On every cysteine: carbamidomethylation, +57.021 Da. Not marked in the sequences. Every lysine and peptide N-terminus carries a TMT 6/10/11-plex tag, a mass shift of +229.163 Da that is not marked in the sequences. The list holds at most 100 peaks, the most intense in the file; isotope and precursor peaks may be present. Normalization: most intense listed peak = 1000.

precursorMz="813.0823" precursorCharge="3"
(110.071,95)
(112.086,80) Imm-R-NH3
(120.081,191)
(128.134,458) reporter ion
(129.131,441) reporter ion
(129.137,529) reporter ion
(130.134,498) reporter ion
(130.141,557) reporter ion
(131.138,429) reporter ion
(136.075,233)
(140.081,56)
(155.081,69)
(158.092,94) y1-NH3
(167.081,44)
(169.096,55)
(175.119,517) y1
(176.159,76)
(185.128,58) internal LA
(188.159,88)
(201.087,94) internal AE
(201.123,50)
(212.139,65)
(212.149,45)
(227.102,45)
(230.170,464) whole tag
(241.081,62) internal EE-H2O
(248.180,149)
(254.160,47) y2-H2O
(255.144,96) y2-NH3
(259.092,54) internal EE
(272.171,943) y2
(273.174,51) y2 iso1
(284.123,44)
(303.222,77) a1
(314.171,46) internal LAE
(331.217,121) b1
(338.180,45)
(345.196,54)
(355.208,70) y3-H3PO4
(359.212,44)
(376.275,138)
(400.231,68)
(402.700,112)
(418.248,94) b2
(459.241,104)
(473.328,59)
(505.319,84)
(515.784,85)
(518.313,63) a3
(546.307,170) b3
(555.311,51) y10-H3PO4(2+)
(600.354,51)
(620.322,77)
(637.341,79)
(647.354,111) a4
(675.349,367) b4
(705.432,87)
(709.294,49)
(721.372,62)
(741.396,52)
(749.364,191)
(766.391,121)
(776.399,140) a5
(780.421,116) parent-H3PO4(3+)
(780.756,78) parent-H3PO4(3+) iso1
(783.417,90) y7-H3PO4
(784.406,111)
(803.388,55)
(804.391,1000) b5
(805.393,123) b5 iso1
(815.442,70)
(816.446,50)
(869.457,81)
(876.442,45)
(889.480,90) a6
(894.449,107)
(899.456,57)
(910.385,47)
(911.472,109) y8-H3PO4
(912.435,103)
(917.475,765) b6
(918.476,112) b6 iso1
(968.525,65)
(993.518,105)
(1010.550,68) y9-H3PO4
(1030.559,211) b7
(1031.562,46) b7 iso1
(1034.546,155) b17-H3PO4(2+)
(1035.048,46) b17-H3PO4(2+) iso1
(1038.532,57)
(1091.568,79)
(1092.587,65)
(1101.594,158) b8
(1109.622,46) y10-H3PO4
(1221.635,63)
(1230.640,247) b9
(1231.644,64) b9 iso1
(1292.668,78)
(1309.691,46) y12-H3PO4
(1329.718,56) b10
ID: TSQEELLAEVVQGQSRT[Phospho]PR
Est. probability: 98%
Molecular formula: C96[13C]4H171N29[15N]O38P
Explained intensity: 72%
Bond coverage: 12 of 18
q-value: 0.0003
Species: Homo sapiens

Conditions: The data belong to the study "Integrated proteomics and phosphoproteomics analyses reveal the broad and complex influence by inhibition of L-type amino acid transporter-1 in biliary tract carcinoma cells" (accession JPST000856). Organism of origin: Homo sapiens. Recorded for this sample: strain: KKU-100; material: biliary tract cancer cells; extract: IMAC phosphopeptide enrichment. Cleavage enzyme: trypsin. The experiment used Q Exactive as its mass spectrometer.